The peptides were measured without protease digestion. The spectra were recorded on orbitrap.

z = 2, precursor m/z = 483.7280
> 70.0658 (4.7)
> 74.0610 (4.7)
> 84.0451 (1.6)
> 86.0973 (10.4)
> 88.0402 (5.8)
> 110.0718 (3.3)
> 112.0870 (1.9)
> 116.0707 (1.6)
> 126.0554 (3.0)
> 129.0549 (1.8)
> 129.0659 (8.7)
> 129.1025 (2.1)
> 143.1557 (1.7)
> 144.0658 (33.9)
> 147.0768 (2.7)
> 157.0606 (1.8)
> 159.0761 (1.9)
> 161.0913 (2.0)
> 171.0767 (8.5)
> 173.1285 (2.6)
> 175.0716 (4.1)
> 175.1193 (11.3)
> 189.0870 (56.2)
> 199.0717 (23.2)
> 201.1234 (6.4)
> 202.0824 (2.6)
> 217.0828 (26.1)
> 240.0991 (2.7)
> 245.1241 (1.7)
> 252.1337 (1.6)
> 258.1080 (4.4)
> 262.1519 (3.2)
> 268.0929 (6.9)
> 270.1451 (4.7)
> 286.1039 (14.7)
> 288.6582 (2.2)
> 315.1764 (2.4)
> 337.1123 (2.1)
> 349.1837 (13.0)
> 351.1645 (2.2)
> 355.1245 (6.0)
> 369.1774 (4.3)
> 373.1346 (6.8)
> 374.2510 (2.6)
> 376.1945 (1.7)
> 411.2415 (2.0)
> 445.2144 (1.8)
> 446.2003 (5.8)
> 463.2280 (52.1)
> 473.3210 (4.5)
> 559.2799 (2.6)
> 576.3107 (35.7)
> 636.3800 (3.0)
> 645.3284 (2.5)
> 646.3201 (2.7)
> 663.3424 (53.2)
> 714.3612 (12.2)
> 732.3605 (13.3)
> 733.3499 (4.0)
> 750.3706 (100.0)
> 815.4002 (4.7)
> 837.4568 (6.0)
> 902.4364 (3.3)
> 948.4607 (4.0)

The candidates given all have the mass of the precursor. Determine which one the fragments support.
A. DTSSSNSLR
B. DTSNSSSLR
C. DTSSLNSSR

Select C (DTSSLNSSR).

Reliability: very high
Fragment annotation:
74.0610 immonium T
86.0973 immonium L/I
88.0402 a1
112.0870 immonium R-NH3
147.0768 int SS-CO
157.0606 int SS-H2O
173.1285 int SL-CO
175.0716 int SS
175.1193 y1
189.0870 a2
199.0717 b2-H2O
201.1234 int SL
202.0824 int NS
217.0828 b2
245.1241 y2-NH3
262.1519 y2
286.1039 b3-H2O
288.6582 y5(2+)
349.1837 y3
373.1346 b4-H2O
445.2144 y4-H2O
446.2003 y4-NH3
463.2280 y4
559.2799 y5-NH3
576.3107 y5
645.3284 y6-H2O
646.3201 y6-NH3
663.3424 y6
732.3605 y7-H2O
733.3499 y7-NH3
750.3706 y7